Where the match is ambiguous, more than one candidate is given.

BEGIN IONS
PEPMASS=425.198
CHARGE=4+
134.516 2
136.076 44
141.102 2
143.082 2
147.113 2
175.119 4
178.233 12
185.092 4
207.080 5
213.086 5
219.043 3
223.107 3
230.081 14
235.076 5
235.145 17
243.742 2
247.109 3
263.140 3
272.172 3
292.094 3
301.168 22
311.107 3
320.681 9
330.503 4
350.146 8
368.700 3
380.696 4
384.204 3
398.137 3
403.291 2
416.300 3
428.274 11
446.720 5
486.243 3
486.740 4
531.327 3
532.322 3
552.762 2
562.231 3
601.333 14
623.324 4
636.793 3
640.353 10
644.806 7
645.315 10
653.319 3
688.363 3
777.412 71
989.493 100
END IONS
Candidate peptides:
1) VYM[+15.9949]SPDPDHPDRPR (high)
Modified residues: oxidation on M3 | Formula: C72H108N22O24S | Share of listed intensity explained: 73% | Cleavages seen: 10 of 13 | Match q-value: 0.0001 | From protein: Protein phosphatase methylesterase 1 (LOC113499450, A0A7E5W670) | Protein positions: 61-74 | Organism: Trichoplusia ni | Observed mass: 1696.763 Da | Order not shown by the fragments: V1-Y2, S4-P5, P10-D11
Annotation:
136.076 → immonium Y
175.119 → y1
185.092 → internal SP
207.080 → internal M[+15.9949]S-CO
213.086 → internal PD
235.076 → internal M[+15.9949]S
235.145 → a2
263.140 → b2
272.172 → y2
311.107 → internal YM[+15.9949]
320.681 → y5^2
330.503 → y8^3
350.146 → internal PDH
380.696 → y6-NH3^2
398.137 → internal YM[+15.9949]S
428.274 → y3
446.720 → y7^2
486.243 → y8-H2O^2
486.740 → y8-NH3^2
552.762 → y9^2
623.324 → y5-NH3
640.353 → y5
644.806 → y11^2
777.412 → y6
989.493 → y8

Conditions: The study covers Spodoptera frugiperda and Trichoplusia ni. Recorded for this sample: strain: High Five; material: cells; extract: tryptic peptides, high pH reversed-phase prefractionated; method: MaxQuant Andromeda peak list, HCD FTMS. Digestion enzyme: trypsin. Note that fragments of known charge are reported as if singly charged.